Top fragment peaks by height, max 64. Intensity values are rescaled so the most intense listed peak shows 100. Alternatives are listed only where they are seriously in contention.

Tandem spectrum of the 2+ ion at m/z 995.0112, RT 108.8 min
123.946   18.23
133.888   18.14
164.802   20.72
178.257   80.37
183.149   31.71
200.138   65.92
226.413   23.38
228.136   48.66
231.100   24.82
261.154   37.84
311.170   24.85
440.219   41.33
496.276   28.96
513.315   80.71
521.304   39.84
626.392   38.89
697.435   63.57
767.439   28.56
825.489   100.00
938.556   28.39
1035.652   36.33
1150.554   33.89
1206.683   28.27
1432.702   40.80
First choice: NITEVGTM(+15.99)NVFFVFLNK
Confidence: 0.90
Next best: none close
Chemical formula: C92H141N21O26S
Monoisotopic mass: 1988.0077 Da
Explained intensity: 33%
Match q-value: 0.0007
Observed mass: 1988.008 Da
Order not fixed by the main ion series: N1-I2, T3-V5, G6-F11, F12-V13, F14-L15, N16-K17
Assigned peaks:
- 200.138: a_2
- 228.136: b_2
- 261.154: y_2
- 311.170: b_3-18
- 440.219: b_4-18
- 521.304: y_4
- 767.439: y_6
- 1432.702: y_12

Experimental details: Sample details: organism: Saccharomyces cerevisiae. Protease: trypsin. Fragment ions were generated by HCD.